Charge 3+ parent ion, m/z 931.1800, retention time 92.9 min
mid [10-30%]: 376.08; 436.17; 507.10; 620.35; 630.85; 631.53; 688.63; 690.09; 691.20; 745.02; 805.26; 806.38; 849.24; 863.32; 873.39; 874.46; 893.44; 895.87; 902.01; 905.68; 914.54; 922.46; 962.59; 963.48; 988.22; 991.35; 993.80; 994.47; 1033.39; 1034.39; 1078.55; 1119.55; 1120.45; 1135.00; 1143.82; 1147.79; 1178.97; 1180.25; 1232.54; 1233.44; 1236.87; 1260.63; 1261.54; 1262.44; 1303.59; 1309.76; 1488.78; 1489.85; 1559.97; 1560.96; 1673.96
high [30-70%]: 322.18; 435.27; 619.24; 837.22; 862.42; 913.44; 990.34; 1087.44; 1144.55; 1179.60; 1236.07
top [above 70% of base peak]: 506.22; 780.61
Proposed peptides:
1) (tmt)-VNTFSALANIDLALEQGDALALFR | 0.99
Chemical formula: C123[13C]4H204N31[15N]O38
Calculated monoisotopic mass: 2790.5119 Da
Mass error: +2.3 ppm
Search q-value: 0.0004
Source protein: Ras GTPase-activating-like protein IQGAP1 (IQGAP1, P46940)
Position in protein: 303-326
Species: Homo sapiens
Ion assignments: 780.61 [b13^2]; 506.22 [y4]; 1087.44 [b19^2]; 862.42 [y8]; 435.27 [y3]; 990.34 [y9]; 1236.07 [b22^2]; 837.22 [b14^2]; 1179.60 [b21^2]; 619.24 [y5]; 322.18 [y2]; 863.32 [y8+i]; 745.02 [b12^2]; 1143.82 [b20^2]; 507.10 [y4+i]; 1119.55 [y10]; 805.26 [y7]; 1033.39 [b8]; 994.47 [b17^2]; 962.59 [b7]; 1260.63 [b10]; 849.24 [b6]; 991.35 [y9+i]; 691.20 [b4]; 436.17 [y3+i]; 1559.97 [b13]; 963.48 [b7+i]; 620.35 [y5+i]; 1488.78 [b12]; 1303.59 [y12]; 1232.54 [y11]

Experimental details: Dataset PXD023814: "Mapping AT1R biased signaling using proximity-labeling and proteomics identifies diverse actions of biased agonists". Species of origin: Homo sapiens. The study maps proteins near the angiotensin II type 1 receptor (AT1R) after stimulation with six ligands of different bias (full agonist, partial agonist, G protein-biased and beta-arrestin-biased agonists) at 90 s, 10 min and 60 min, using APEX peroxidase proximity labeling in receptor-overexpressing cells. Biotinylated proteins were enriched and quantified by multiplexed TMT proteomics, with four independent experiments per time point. Sample conditions: material: cells (streptavidin-enriched proximity-labeled proteins); genotype: doxycycline-inducible AT1R-APEX overexpression; extract: biotin-streptavidin enrichment; method: TMT multiplexed labeling, Orbitrap. Cleavage enzyme: trypsin. Precursor fragmentation: CID. Low-resolution MS/MS; allow 0.5 m/z on fragment masses.